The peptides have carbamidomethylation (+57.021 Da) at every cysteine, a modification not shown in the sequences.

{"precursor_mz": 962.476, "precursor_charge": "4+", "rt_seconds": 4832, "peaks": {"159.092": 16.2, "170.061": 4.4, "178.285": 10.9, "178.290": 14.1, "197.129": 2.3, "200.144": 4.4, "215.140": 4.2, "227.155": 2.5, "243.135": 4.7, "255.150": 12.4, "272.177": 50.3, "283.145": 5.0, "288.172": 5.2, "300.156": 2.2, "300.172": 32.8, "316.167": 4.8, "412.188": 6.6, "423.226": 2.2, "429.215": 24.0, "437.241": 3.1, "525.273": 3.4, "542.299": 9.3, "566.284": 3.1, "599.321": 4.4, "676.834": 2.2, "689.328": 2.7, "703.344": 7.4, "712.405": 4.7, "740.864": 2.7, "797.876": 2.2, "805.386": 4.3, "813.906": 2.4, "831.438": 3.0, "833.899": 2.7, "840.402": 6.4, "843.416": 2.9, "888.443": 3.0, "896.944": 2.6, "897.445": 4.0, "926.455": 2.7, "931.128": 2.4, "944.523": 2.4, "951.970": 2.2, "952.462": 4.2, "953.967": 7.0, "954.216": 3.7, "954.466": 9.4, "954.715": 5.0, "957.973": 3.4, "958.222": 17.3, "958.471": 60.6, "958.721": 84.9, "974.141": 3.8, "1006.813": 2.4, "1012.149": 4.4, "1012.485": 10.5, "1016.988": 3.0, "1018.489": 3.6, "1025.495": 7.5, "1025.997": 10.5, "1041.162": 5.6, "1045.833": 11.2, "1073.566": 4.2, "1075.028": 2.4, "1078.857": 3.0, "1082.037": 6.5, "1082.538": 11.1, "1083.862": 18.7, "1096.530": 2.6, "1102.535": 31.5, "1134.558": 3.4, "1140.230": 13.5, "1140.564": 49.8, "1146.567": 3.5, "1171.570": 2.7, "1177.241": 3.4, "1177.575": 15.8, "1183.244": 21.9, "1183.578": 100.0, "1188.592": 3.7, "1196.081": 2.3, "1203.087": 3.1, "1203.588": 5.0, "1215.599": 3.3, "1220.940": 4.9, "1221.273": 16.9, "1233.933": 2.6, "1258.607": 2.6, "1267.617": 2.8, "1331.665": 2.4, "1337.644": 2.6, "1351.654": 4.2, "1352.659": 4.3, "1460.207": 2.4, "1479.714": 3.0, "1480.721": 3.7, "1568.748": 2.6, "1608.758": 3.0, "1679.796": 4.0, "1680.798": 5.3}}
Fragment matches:
y3: 437.241
y4: 566.284
y5: 703.344
y6: 831.438
y7: 944.523
y8: 1073.566
y9: 1188.592
y10: 1351.654
y11: 1479.714
y12: 1608.758
y13: 1679.796
y13^2: 840.402
y14^2: 896.944
y16^2: 1025.495
y17^2: 1082.037
y19^2: 1203.087
y23^2: 1460.207
y24^3: 1012.149
y25^3: 1045.833
y27^3: 1102.535
y28^3: 1140.230
y29^3: 1183.244
y30^3: 1220.940
b2: 300.172
b3: 429.215
b4: 542.299
b5: 599.321
b6: 712.405
y9-NH3: 1171.570
y15-H2O^2: 951.970
y15-NH3^2: 952.462
y16-NH3^2: 1016.988
y20-NH3^2: 1258.607
a2: 272.177
precursor-H2O^4: 957.973
precursor-NH3^4: 958.222
internal ELG: 300.156
immonium W: 159.092
y14^2 isotope: 897.445
precursor-NH3^4 isotope: 958.471
precursor-NH3^4 2nd isotope: 958.721
y24^3 isotope: 1012.485
y16^2 isotope: 1025.997
y17^2 isotope: 1082.538
y28^3 isotope: 1140.564
y19^2 isotope: 1203.588
y30^3 isotope: 1221.273
y10 isotope: 1352.659
y11 isotope: 1480.721
y13 isotope: 1680.798
Sequence: WLELGLTDEEKQNQLEQLAEQYDELKHEFE(me)K, 45%; or WLELGLTDEEKQNQLEQLAEQYDELKHE(me)FEK, 45%
Localization is not certain.
Organism: Escherichia coli | Neutral mass: 3845.875 Da

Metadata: Species of origin: Escherichia coli. Experimental condition: fraction: peptide SEC fraction 7. Digestion: trypsin. The instrument was Orbitrap Fusion Lumos, and the fragmentation method was HCD.